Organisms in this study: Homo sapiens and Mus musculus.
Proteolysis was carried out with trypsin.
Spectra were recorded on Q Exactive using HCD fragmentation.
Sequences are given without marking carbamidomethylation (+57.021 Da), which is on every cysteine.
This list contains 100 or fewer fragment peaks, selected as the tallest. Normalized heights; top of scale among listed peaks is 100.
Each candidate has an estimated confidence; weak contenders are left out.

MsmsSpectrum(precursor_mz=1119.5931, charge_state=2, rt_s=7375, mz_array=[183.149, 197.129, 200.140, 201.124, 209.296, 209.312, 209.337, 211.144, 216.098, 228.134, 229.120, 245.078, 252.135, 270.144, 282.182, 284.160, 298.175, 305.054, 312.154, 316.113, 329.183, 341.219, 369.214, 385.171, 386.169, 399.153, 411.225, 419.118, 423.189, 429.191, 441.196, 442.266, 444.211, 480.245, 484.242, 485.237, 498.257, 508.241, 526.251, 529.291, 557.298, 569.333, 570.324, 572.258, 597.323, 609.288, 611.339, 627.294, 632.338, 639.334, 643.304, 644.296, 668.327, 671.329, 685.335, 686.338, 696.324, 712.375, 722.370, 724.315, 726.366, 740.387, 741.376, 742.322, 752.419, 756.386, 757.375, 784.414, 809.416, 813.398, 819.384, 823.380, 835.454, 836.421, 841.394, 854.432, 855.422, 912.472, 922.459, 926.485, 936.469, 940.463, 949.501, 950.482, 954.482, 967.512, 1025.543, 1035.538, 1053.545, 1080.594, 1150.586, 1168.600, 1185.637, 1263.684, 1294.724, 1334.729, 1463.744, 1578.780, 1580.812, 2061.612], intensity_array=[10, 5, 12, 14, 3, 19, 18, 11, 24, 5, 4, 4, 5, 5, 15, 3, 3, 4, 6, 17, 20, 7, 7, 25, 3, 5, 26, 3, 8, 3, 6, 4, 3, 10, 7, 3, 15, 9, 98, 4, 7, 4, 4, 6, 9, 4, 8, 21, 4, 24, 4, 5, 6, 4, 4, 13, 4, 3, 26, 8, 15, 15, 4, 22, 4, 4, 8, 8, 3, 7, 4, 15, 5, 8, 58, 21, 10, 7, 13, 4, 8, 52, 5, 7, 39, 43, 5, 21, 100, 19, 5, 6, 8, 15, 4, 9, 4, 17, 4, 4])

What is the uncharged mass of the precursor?
Computed: 2237.172 Da. Method: (m/z − 1.00728) × 2.

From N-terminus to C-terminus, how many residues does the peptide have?
Its length is 21 residues.

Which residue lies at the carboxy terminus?
S (serine).

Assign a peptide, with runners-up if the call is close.
VPTADLEDVLPLAEDITNILS - 0.99

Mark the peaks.
197.129: b_2, 201.124: y_2-H2O, 252.135: internal PTA-H2O, 270.144: internal PTA, 282.182: internal PLA, 298.175: b_3, 316.113: internal AED, 329.183: internal ITN, 341.219: a_4, 369.214: b_4, 385.171: internal PTAD, 411.225: internal PLAE, 442.266: internal ITNI, 444.211: internal DITN, 484.242: b_5, 498.257: internal PTADL, 526.251: internal PLAED, 529.291: y_5-H2O, 569.333: a_6, 597.323: b_6, 627.294: internal PTADLE, 639.334: internal PLAEDI, 726.366: b_7, 813.398: a_8, 823.380: b_8-H2O, 841.394: b_8, 912.472: a_9, 922.459: b_9-H2O, 940.463: b_9, 1035.538: b_10-H2O, 1053.545: b_10, 1150.586: b_11, 1168.600: y_11-NH3, 1185.637: y_11, 1263.684: b_12, 1334.729: b_13, 1463.744: b_14, 1578.780: b_15

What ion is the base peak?
m/z 1053.545 is b_10: the first 10 residues (VPTADLEDVL), charge 1+.

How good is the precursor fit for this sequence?
From the calculated m/z, 1119.5912, an error of +1.7 ppm follows.